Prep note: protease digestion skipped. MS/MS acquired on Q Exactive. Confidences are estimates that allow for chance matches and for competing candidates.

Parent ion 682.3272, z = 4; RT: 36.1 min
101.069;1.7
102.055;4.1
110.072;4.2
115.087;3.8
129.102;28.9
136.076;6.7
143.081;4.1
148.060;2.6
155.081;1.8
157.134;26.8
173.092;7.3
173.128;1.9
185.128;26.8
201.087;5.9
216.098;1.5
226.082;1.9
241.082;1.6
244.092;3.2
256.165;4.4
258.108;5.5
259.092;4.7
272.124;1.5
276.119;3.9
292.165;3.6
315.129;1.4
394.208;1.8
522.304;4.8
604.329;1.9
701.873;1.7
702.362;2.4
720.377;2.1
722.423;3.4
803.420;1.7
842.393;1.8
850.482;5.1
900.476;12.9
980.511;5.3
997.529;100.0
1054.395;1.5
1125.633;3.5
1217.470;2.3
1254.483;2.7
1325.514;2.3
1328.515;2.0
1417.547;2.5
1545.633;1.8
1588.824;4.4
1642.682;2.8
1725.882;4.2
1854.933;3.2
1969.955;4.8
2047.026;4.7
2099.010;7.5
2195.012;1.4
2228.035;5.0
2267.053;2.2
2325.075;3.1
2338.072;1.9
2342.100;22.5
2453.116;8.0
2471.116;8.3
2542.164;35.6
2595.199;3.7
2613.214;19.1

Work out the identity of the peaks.
148.06 [y1] | 276.12 [y2] | 604.33 [y5] | 803.42 [y7] | 900.48 [y8] | 997.53 [y9] | 1125.63 [y10] | 701.87 [y12^2+] | 1588.82 [y14] | 1725.88 [y15] | 1854.93 [y16] | 1969.96 [y17] | 2099.01 [y18] | 2228.04 [y19] | 2342.10 [y20] | 2471.12 [y21] | 2542.16 [y22] | 2613.21 [y23] | 185.13 [b2] | 256.17 [b3] | 2338.07 [b21] | 258.11 [y2-18] | 259.09 [y2-17] | 980.51 [y9-17] | 2325.08 [y20-17] | 2453.12 [y21-18] | 2595.20 [y23-18] | 157.13 [a2] | 115.09 [int(AA-28)] | 143.08 [int(AA)] | 173.09 [int(AE-28)] | 201.09 [int(AE)] | 216.10 [int(EN-28)] | 226.08 [int(EN-18)] | 244.09 [int(EN)] | 272.12 [int(AAE)] | 292.17 [int(YK)] | 315.13 [int(AEN)] | 394.21 [int(PPAQ)] | 522.30 [int(PPAQK)] | 102.06 [imm(E)] | 110.07 [imm(H)] | 136.08 [imm(Y)]

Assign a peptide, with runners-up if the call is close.
  IAAENEEDEHSVNYKPPAQKSIQE (high, 99%)

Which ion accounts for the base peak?
m/z 997.529 is y9: the last 9 residues (PPAQKSIQE), charge 1+.